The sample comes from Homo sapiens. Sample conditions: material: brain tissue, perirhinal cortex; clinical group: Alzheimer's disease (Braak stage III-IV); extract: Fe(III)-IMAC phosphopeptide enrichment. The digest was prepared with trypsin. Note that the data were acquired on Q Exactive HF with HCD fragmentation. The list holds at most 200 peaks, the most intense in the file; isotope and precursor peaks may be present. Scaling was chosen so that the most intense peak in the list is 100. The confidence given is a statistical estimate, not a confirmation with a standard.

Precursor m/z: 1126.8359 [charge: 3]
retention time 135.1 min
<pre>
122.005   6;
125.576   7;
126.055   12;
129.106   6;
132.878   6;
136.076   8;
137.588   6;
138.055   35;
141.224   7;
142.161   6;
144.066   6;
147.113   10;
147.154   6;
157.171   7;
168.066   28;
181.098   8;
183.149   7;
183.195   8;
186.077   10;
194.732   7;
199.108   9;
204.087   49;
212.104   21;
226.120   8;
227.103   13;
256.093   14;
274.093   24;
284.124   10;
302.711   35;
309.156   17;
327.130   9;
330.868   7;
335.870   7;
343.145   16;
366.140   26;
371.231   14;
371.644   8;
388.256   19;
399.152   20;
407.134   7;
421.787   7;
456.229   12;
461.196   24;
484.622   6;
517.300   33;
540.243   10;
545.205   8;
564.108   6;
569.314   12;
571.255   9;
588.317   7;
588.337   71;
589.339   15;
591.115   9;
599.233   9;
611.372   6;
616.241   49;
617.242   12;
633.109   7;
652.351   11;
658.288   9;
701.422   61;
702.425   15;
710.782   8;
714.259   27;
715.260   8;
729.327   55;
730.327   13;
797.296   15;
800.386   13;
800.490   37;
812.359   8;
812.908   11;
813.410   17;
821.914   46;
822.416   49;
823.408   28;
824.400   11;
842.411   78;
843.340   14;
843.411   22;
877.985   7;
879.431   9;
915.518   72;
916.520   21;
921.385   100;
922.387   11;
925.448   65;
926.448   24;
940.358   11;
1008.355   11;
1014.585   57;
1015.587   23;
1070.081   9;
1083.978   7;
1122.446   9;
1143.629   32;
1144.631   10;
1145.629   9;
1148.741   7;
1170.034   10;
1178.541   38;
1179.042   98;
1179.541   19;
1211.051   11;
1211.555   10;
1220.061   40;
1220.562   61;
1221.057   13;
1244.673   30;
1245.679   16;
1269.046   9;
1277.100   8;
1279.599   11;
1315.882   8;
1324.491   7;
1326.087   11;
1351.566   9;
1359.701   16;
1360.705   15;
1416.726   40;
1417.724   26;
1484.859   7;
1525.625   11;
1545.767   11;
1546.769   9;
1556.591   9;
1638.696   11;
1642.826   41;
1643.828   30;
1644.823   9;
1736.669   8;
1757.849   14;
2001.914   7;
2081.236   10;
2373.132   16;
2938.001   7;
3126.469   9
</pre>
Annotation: y(1) +K at 147.11, y(3) +QL at 388.26, y(4) +E at 517.30, y(5) +A at 588.34, y(6) +I at 701.42, y(7) +V at 800.49, y(8) +D at 915.52, y(9) +V at 1014.59, y(10) +E at 1143.63, y(11) +T at 1244.67, y(12) +D at 1359.70, y(13) +G at 1416.73, y(14) +E at 1545.77, y(15) +P at 1642.83, y(15)^2 at 821.91, y(16) +D at 1757.85, y(16)^2 at 879.43, y(18) +ED at 2001.91, y(21)^2 +PQE at 1178.54, y(22)^2 +T[+79.9663] at 1269.05, b(6) at 616.24, b(7) +L at 729.33, b(8) +L at 842.41, b(15) at 1736.67, y(3)-NH3 at 371.23, y(15)-H2O^2 at 812.91, y(21)-NH3^2 at 1170.03, y(22)-H3PO4^2 at 1220.06, b(3)-H2O at 256.09, b(8)-H2O at 824.40, b(9)-H3PO4 at 925.45, b(12)-H3PO4 at 1279.60, b(15)-H3PO4 at 1638.70, internal PE-CO at 199.11, internal PN at 212.10, internal PQ at 226.12, internal PE at 227.10, internal PEG at 284.12, internal DPN at 327.13, internal PNM at 343.15, internal DPEG at 399.15, internal T[+79.9663]PQ at 407.13, internal PNML at 456.23, internal PNMLL at 569.31, internal PQEED at 599.23, internal PQEEDD at 714.26, y(5)+i at 589.34, b(6)+i at 617.24, y(6)+i at 702.43, internal PQEEDD+i at 715.26, b(7)+i at 730.33, y(15)-H2O^2+i at 813.41, y(15)^2+i at 822.42, b(8)+i at 843.41, y(8)+i at 916.52, b(9)-H3PO4+i at 926.45, y(9)+i at 1015.59, y(10)+i at 1144.63, y(10)+2i at 1145.63, y(21)^2+i at 1179.04, y(21)^2+2i at 1179.54, y(22)-H3PO4^2+i at 1220.56, y(22)-H3PO4^2+2i at 1221.06, y(11)+i at 1245.68, y(12)+i at 1360.71, y(13)+i at 1417.72, y(14)+i at 1546.77, y(15)+i at 1643.83, y(15)+2i at 1644.82
Putative IDs:
#1 ASDPNMLLT[+79.9663]PQEEDDPEGDTEVDVIAEQLK, probability 99%
Modifications: phosphorylation on T9
Calculated mass: 3377.4746 Da
Precursor mass error: +3.3 ppm
Explained intensity: 67%
Bonds covered: 20 of 29
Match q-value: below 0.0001
Protein: DmX-like protein 2 (DMXL2, Q8TDJ6)
Residues: 2014-2043
Species: Homo sapiens